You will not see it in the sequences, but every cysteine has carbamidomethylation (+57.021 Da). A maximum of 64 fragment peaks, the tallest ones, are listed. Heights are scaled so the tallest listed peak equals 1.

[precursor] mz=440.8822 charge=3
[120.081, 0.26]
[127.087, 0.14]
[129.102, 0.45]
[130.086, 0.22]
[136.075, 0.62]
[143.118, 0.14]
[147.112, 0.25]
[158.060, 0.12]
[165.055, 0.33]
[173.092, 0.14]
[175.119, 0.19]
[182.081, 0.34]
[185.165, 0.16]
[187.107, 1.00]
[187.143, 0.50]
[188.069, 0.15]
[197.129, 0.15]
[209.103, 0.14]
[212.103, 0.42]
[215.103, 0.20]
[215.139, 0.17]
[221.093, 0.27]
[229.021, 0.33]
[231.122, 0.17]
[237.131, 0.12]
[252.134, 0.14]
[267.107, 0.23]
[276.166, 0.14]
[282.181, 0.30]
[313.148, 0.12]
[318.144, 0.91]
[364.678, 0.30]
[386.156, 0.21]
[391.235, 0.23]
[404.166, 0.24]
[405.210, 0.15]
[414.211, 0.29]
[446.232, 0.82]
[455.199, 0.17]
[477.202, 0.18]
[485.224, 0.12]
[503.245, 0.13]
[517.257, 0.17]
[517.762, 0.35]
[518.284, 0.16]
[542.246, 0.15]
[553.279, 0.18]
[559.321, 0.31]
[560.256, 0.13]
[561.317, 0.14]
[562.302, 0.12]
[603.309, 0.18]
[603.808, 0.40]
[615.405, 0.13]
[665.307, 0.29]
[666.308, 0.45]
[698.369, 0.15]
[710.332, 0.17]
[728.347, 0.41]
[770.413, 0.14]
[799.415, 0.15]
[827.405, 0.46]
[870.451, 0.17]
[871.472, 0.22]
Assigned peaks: 182.081 y1 | 267.107 b2 | 404.166 b3 | 560.256 b5 | 728.347 b7 | 364.678 b7(2+) | 827.405 b8 | 414.211 b8(2+) | 477.202 y4-NH3 | 386.156 b3-H2O | 485.224 b4-H2O | 542.246 b5-H2O | 710.332 b7-H2O | 405.210 b8-H2O(2+) | 799.415 a8 | 313.148 PNT internal | 136.075 immonium Y
Ranked matches:
- EHHVGPAVPNTY, very high, 99%
Modifications: none
Chemical formula: C59H85N17O18
Precursor error: -0.8 ppm
Share of listed intensity explained: 26%
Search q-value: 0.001
Measured neutral mass: 1319.625 Da
Specificity: one end was not made by the enzyme
Order not fixed by the main ion series: E1-H2, V4-G5, P6-A7, P9-T11

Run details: Material from Homo sapiens was analysed. Conditions of this sample: material: frontal cortex; clinical group: Alzheimer's disease. Proteolysis: trypsin. MS instrument: Orbitrap Eclipse | fragmentation: HCD.